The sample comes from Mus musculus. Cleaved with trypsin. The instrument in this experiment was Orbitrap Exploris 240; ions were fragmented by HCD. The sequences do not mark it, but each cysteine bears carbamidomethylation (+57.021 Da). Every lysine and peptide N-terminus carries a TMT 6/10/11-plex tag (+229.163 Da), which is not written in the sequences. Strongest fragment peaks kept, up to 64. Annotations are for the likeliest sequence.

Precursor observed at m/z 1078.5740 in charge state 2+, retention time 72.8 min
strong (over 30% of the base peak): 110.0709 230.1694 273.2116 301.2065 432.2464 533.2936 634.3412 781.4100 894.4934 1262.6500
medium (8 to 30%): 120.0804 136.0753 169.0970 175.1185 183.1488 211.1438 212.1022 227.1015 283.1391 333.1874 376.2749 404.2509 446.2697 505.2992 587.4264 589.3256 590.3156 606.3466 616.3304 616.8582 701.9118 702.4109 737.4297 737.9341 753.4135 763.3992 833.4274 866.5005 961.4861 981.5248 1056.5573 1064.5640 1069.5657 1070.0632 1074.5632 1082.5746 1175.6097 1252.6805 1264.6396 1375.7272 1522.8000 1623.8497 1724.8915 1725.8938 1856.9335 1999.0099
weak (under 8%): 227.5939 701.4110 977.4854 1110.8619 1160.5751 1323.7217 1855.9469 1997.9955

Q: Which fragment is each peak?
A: 175.1185 = y(1) +R, 333.1874 = y(3) +AS, 446.2697 = y(4) +I, 833.4274 = y(7) +QCV, 961.4861 = y(9) +GA, 1074.5632 = y(10) +L, 1175.6097 = y(11) +T, 1262.6500 = y(12) +S, 1375.7272 = y(13) +L, 1522.8000 = y(14) +F, 1623.8497 = y(15) +T, 1724.8915 = y(16) +T, 1855.9469 = y(17) +M, 301.2065 = b(1) +A, 432.2464 = b(2) +M, 533.2936 = b(3) +T, 634.3412 = b(4) +T, 781.4100 = b(5) +F, 894.4934 = b(6) +L, 981.5248 = b(7) +S, 1082.5746 = b(8) +T, 1252.6805 = b(10) +LG, 1323.7217 = b(11) +A, 1056.5573 = y(10)-H2O, 616.3304 = b(4)-H2O, 763.3992 = b(5)-H2O, 1064.5640 = b(8)-H2O, 273.2116 = a(1), 404.2509 = a(2), 505.2992 = a(3), 606.3466 = a(4), 753.4135 = a(5), 866.5005 = a(6), 1069.5657 = parent-H2O^2+, 1070.0632 = parent-NH3^2+, 120.0804 = Imm-F, 230.1694 = intact tag, 1725.8938 = y(16) iso1

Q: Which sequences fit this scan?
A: {"AMTTFLSTLGAQCVIASR": "99%"}

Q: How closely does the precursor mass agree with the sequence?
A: Calc. m/z 1078.5739, error +0.1 ppm.

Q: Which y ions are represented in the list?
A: y1, y3, y4, y7, y9, y10, y11, y12, y13, y14, y15, y16 and y17.